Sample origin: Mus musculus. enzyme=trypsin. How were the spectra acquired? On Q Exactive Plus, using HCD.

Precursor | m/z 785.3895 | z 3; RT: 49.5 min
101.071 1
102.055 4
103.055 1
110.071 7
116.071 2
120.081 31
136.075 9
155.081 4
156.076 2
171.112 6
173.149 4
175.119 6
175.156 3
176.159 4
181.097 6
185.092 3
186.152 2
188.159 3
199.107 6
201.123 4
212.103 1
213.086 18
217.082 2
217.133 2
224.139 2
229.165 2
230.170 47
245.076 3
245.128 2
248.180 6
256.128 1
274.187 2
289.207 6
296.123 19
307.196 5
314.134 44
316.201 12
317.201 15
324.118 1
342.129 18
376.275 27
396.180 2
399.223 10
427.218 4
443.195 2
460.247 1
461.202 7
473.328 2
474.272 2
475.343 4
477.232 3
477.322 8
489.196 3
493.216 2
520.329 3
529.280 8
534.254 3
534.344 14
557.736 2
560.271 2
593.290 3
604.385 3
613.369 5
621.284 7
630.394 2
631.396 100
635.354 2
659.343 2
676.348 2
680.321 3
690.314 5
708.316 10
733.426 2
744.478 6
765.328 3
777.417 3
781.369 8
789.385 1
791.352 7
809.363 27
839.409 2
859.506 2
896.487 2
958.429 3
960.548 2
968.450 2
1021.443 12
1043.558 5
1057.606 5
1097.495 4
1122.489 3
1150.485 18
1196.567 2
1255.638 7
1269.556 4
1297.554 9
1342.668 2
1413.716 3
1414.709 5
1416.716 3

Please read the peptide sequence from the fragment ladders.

Since the precursor at m/z 785.3895 has charge 3+, its neutral mass is 2353.147 Da.

y series from the C-terminal end, starting value H2O + H+ (19.018):
y1 376.275: +357.257 = K(+229.16)
y2 477.322: +101.047 = T
y3 534.344: +57.022 = G
y4 631.396: +97.052 = P
y5 744.478: +113.082 = L/I
y6 859.506: +115.028 = D
y7 960.548: +101.042 = T
y8 1057.606: +97.058 = P
Spacing between the final y ion and MH+: 1296.55 = residues left unassigned

b series, N-terminal residue first, counted from a proton (1.007):
b1 317.201: +316.194 = S with the terminal +229.16
b2 477.232: +160.031 = C(+57.02)
b3 534.254: +57.022 = G
b4 621.284: +87.030 = S
b5 708.316: +87.032 = S
b6 809.363: +101.047 = T
b8 1021.443: +212.080 = possibly D + P (order not shown)
b9 1150.485: +129.042 = E
b10 1297.554: +147.069 = F

That gives [TMT6plex]-SC[Carbamidomethyl]GSST[212.080 Da]EFPTDLPGTK[TMT6plex]; these steps do not settle the rest. Each L may be isoleucine.

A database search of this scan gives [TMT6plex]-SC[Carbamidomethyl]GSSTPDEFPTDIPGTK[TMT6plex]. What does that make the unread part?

212.080: PD, 212.080 by calculation
Total: 2353.151 Da calculated, 2353.147 Da from the precursor.

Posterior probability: 99%
Explained peaks:
m/z 631.396: y_4
m/z 230.170: tag ion
m/z 314.134: int TPD
m/z 120.081: immonium F
m/z 809.363: b_6
m/z 376.275: y_1
m/z 296.123: int TPD-H2O
m/z 342.129: int PDE
m/z 1150.485: b_9
m/z 213.086: int PD
m/z 317.201: b_1
m/z 534.344: y_3
m/z 1021.443: b_8
m/z 316.201: y_4++
m/z 708.316: b_5
m/z 1297.554: b_10
m/z 477.322: y_2
m/z 781.369: a_6
m/z 621.284: b_4
m/z 791.352: b_6-H2O
m/z 461.202: int FPTD
m/z 744.478: y_5
m/z 181.097: int TP-H2O
m/z 199.107: int TP
m/z 289.207: a_1
m/z 171.112: int TP-CO
m/z 307.196: y_4-H2O++
m/z 1057.606: y_8
m/z 427.218: int PTDI
m/z 1269.556: a_10
m/z 155.081: int PG
m/z 102.055: immonium E
m/z 477.232: b_2
m/z 185.092: int PD-CO
m/z 534.254: b_3
m/z 489.196: int PDEF
m/z 1122.489: a_9
m/z 245.076: int DE
m/z 680.321: a_5
m/z 593.290: a_4
m/z 859.506: y_6
m/z 217.082: int TD
m/z 217.133: int FP-CO
m/z 960.548: y_7
m/z 245.128: int FP
m/z 256.128: int PGT
m/z 324.118: int PDE-H2O